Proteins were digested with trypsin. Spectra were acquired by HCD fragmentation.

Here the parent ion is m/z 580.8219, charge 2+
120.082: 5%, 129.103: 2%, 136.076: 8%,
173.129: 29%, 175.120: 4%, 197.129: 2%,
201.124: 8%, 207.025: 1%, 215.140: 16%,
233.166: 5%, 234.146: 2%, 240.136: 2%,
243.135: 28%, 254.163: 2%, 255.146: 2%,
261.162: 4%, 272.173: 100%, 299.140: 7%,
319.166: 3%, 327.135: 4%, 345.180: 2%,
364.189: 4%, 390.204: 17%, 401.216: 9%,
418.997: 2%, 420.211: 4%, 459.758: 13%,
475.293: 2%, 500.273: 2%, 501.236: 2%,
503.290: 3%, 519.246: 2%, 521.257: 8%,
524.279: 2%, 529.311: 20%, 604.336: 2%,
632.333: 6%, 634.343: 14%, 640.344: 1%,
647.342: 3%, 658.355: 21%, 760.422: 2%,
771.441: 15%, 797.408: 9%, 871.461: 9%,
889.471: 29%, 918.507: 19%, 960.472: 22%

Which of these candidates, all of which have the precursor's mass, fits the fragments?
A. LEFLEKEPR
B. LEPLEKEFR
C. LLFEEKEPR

A
Counting the matched b and y ions gives 15 for A, 5 for B and 10 for C.

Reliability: 0.99
Labelled peaks: 120.082 = imm(F), 175.120 = y1, 215.140 = a2, 233.166 = int. FL-CO, 243.135 = b2, 254.163 = y2-H2O, 255.146 = y2-NH3, 261.162 = int. FL, 272.173 = y2, 390.204 = b3, 401.216 = y3, 459.758 = y7++, 475.293 = a4, 500.273 = int. LEKE, 503.290 = b4, 519.246 = int. EFLE, 524.279 = y8++, 529.311 = y4, 604.336 = a5, 632.333 = b5, 640.344 = y5-H2O, 658.355 = y5, 760.422 = b6, 771.441 = y6, 871.461 = b7-H2O, 889.471 = b7, 918.507 = y7